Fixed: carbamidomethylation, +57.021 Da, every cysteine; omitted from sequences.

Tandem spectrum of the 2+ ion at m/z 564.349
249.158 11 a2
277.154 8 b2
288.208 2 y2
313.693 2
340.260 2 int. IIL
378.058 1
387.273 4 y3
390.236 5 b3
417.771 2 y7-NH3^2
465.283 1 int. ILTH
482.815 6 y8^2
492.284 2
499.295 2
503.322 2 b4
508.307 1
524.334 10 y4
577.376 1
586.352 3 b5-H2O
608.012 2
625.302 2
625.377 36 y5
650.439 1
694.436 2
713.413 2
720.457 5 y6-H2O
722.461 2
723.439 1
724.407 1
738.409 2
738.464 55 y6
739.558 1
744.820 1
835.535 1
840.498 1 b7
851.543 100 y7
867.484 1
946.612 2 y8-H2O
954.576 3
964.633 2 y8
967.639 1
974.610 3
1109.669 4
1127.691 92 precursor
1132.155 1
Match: YIILTHVIR
Confidence in the match: secure
Alternatives: -
Mods: none; Calculated mass: 1126.6863 Da; Matched intensity: 90%; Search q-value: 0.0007; From protein: Engulfment and cell motility protein 1 (Elmo1, Q8BPU7); Location: 273-281; Order not shown by the fragments: I8-R9

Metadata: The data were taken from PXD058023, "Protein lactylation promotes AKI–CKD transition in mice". Sample: Mus musculus. Proteins were cut into peptides with trypsin. Instrument: timsTOF Pro. Fragment peaks have been charge-reduced to 1+ wherever their charge could be determined.